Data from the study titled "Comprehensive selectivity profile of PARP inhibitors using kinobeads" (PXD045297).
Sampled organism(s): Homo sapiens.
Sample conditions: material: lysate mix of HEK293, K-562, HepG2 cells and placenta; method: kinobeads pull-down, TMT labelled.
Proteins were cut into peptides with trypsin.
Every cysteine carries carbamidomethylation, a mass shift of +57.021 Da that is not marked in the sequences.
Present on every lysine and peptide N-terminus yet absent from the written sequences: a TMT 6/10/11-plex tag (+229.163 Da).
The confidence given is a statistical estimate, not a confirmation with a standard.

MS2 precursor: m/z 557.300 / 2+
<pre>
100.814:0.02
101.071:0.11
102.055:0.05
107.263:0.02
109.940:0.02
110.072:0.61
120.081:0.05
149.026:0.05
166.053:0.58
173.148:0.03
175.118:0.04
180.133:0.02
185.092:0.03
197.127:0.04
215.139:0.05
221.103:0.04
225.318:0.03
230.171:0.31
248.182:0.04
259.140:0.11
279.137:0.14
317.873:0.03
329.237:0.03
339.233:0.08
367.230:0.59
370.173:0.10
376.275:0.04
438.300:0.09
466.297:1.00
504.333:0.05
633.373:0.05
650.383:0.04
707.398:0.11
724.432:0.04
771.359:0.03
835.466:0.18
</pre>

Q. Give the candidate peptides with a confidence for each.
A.
- HVPSGQIM(ox) - 0.99

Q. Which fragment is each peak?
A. 101.071 is imm(Q); 102.055 is y1-CH4SO; 110.072 is imm(H); 166.053 is y1; 185.092 is int. PS; 197.127 is int. VP; 215.139 is y2-CH4SO; 230.171 is tag ion; 279.137 is y2; 339.233 is a1; 367.230 is b1; 370.173 is int. PSGQ; 438.300 is a2; 466.297 is b2; 650.383 is b4; 707.398 is b5; 835.466 is b6

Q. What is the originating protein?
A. Dual specificity mitogen-activated protein kinase kinase 6 (MAP2K6, P52564), residues 72 to 79.

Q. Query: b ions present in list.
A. b1, b2, b4, b5 and b6.